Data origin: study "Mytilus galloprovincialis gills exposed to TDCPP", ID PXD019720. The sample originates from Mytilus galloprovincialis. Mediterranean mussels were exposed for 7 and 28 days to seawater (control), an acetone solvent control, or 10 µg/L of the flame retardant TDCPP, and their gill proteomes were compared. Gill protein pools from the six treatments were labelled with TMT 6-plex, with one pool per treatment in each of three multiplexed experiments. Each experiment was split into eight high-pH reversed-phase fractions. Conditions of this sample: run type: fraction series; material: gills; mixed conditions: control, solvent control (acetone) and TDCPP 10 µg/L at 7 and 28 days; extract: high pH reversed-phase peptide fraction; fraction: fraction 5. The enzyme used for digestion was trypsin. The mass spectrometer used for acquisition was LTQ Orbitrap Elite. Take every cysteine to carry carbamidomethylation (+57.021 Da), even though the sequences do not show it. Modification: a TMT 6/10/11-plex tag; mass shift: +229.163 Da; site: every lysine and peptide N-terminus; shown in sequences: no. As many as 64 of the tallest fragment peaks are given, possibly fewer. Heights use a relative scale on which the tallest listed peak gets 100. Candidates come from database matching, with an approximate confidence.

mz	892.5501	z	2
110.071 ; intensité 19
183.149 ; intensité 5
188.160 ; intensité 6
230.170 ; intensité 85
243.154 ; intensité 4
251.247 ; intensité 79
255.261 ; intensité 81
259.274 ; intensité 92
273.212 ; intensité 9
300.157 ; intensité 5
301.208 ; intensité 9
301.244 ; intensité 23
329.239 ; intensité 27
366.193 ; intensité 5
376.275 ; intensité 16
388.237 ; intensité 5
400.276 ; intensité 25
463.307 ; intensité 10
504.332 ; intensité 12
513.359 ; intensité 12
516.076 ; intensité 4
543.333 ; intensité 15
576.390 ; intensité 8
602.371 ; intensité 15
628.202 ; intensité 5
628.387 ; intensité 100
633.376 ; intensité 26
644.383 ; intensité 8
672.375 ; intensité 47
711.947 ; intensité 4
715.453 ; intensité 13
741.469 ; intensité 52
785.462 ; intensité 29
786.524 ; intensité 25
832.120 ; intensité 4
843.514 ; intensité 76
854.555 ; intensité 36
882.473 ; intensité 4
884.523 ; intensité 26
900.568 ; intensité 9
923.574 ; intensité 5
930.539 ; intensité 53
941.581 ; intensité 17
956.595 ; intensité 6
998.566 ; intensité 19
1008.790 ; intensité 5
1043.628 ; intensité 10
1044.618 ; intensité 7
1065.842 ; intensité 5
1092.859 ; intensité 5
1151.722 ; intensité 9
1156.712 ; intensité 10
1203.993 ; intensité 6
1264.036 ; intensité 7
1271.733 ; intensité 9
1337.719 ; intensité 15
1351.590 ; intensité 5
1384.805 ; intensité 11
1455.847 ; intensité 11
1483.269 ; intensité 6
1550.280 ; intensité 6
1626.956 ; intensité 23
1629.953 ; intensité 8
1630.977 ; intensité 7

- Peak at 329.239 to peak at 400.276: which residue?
  The match is alanine (A): gap 71.037, residue mass 71.037.

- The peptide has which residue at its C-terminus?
  Lysine, written K.

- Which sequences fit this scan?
  VALDLISPIEQK
Est. probability: 99%
Could also be: n/a

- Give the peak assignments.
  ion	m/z
b4+	628.387
whole tag	230.170
y5+	843.514
y6+	930.539
b5+	741.469
b6+	854.555
b1+	329.239
y3+	633.376
b2+	400.276
a1+	301.244
b7+	941.581
y1+	376.275
b3+	513.359
y2+	504.332
y11+	1455.847
y7+	1043.628
y8+	1156.712
y9+	1271.733
b9+	1151.722
b7-H2O+	923.574
int ALD	300.157